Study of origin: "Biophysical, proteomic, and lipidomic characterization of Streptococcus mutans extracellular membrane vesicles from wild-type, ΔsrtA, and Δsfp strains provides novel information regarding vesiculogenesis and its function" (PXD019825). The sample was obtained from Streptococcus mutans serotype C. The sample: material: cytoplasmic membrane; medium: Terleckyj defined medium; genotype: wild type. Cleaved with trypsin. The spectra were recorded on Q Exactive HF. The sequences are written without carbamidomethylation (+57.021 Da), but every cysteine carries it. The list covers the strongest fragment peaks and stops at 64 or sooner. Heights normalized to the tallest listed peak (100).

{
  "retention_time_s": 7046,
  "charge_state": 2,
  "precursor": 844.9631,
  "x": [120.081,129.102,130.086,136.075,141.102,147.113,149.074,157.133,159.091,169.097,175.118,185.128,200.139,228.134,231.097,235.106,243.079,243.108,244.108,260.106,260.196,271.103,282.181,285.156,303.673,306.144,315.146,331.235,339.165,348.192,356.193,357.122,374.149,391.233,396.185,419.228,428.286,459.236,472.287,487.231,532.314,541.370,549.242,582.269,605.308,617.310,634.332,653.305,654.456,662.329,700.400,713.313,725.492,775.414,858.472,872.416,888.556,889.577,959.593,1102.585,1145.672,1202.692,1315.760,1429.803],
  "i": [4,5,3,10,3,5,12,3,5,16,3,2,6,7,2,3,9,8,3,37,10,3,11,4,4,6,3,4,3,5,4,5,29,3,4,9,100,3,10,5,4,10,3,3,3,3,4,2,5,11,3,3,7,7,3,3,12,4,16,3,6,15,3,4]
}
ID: MQNLGWAYALIPAIK
Estimated confidence: firm
Could also be: none
Elemental formula: C80H125N19O19S
Calculated monoisotopic mass: 1687.9120 Da
Precursor error: -0.2 ppm
Matched intensity: 78%
Cleavages seen: 13 of 14
Organism: Streptococcus mutans
Precursor neutral mass: 1687.912 Da
Labelled peaks: 147.113 -> y1 +K; 260.196 -> y2 +I; 331.235 -> y3 +A; 428.286 -> y4 +P; 541.370 -> y5 +I; 654.456 -> y6 +L; 725.492 -> y7 +A; 888.556 -> y8 +Y; 959.593 -> y9 +A; 1145.672 -> y10 +W; 1202.692 -> y11 +G; 1429.803 -> y13 +NL; 260.106 -> b2 +MQ; 374.149 -> b3 +N; 487.231 -> b4 +L; 129.102 -> y1-H2O; 130.086 -> y1-NH3; 243.079 -> b2-NH3; 357.122 -> b3-NH3; 713.313 -> b6-NH3; 459.236 -> a4; 141.102 -> internal-PA-CO; 169.097 -> internal-PA; 200.139 -> internal-NL-CO; 228.134 -> internal-NL; 235.106 -> internal-AY; 243.108 -> internal-QN; 244.108 -> internal-GW; 282.181 -> internal-IPA; 285.156 -> internal-NLG; 306.144 -> internal-AYA; 315.146 -> internal-GWA; 348.192 -> internal-YAL; 356.193 -> internal-QNL; 419.228 -> internal-AYAL; 136.075 -> immonium Y; 159.091 -> immonium W
Likely also present: AIIANPHILLMDEPFSALDPISR (3+), giving 175.118 -> y1; 185.128 -> b2; 472.287 -> y4; 700.400 -> y6; 858.472 -> y8; 1102.585 -> y10